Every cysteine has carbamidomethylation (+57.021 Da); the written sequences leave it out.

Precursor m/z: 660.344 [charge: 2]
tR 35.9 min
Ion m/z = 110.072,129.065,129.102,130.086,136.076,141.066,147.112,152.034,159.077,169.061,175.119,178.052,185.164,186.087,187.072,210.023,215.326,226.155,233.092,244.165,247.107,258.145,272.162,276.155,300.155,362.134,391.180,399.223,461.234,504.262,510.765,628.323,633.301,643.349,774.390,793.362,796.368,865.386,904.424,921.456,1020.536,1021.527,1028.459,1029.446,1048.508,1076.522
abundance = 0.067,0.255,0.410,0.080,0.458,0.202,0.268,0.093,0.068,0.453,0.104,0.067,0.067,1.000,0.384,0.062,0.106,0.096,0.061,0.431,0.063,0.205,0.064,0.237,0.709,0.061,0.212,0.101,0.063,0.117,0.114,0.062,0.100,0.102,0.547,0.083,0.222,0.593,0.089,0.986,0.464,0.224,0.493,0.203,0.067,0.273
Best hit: GQ[Deamidated]IVFMNREPK
Probability correct: 0.85
Not ruled out: other (0.15)
Mods: deamidation on Q2
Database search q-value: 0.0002
Neutral mass: 1318.673 Da
Annotated peaks:
m/z 147.11: y1+
m/z 244.17: y2+
m/z 643.35: y5+
m/z 774.39: y6+
m/z 921.46: y7+
m/z 461.23: y7++
m/z 1020.54: y8+
m/z 510.77: y8++
m/z 187.07: b2+
m/z 300.16: b3+
m/z 399.22: b4+
m/z 1076.52: b9+
m/z 129.10: y1-H2O+
m/z 130.09: y1-NH3+
m/z 226.16: y2-H2O+
m/z 904.42: y7-NH3+
m/z 169.06: b2-H2O+
m/z 159.08: a2+
m/z 272.16: a3+

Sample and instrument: Source organism: Homo sapiens. Conditions of this sample: material: depleted plasma; treatment: adalimumab; clinical group: axial spondyloarthritis, non-responder. Proteolysis: trypsin. Acquisition instrument: Q Exactive HF.